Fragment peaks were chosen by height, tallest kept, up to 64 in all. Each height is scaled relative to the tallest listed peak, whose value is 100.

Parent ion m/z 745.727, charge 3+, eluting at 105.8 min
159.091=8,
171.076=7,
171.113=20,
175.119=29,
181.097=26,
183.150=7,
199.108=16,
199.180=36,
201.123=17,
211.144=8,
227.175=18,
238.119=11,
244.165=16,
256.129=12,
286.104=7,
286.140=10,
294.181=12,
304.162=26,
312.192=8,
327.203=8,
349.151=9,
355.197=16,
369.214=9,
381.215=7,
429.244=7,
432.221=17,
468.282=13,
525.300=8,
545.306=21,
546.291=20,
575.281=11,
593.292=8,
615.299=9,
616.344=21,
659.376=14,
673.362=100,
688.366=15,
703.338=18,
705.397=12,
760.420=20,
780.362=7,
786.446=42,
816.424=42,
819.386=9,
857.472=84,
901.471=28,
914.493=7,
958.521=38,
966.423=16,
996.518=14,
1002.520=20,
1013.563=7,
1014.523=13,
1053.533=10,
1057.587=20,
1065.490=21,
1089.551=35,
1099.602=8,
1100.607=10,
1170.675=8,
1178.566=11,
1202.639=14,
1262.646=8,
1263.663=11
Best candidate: MKEEYVEGVLVTPTIIEER [secure]
Modified residues: none; Bonds covered: 11 of 18; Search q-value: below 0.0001; Observed mass: 2234.159 Da; Stretches of unproven order: M1-V6, E7-G8, I16-E17
Ion assignments: y1 at 175.119 | int. VEG at 286.140 | int. PTI-H2O at 294.181 | y2 at 304.162 | int. PTI at 312.192 | y7 2+ at 429.244 | y4 at 546.291 | y5 at 659.376 | y6 at 760.420 | b6 at 780.362 | y7 at 857.472 | y8 at 958.521 | b8 at 966.423 | y9 at 1057.587 | b9 at 1065.490 | y10 at 1170.675 | b10 at 1178.566

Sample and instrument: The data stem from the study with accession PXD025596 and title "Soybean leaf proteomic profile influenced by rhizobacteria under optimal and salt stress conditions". Sample source (organism): Glycine max. Experimental condition: material: leaf; setting: growth chamber, vermiculite; time: 28 days after planting. Proteins were digested with trypsin. Spectra were acquired on Q Exactive HF.